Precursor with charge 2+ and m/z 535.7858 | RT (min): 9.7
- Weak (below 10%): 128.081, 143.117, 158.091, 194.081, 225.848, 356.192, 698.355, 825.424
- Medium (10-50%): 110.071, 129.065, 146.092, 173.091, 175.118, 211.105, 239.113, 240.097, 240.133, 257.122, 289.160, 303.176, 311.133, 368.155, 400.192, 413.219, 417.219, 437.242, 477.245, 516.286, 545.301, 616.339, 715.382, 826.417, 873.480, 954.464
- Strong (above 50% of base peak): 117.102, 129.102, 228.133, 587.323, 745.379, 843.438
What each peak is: 843.438 -> y7, 228.133 -> b2, 587.323 -> y5, 715.382 -> y6, 175.118 -> y1, 417.219 -> y3, 516.286 -> y4, 826.417 -> y7-NH3, 211.105 -> b2-NH3, 954.464 -> y8-NH3, 257.122 -> internal QQ, 289.160 -> y2, 400.192 -> y3-NH3, 698.355 -> y6-NH3, 356.192 -> b3, 158.091 -> y1-NH3
Top hit: VQQQAVQNR (0.99)
Modifications: none
Calculated monoisotopic mass: 1069.5629 Da
Intensity explained: 49%
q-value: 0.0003
Protein match: SWI/SNF-related matrix-associated actin-dependent regulator of chromatin subfamily D member 1 (SMARCD1, Q96GM5)
Protein positions: 111-119
Measured neutral mass: 1069.557 Da
Specificity: one end was not made by the enzyme
Order not fixed by the main ion series: V1-Q2

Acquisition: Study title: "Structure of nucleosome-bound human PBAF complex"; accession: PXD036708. Species of origin: Homo sapiens. Sample conditions: strain: Expi293F; material: purified recombinant PBAF complex bound to acetylated nucleosome; treatment: DSS cross-linking with ADP-BeF3. The peptides come from proteins digested with trypsin. Precursors were fragmented using HCD; instrument: Q Exactive.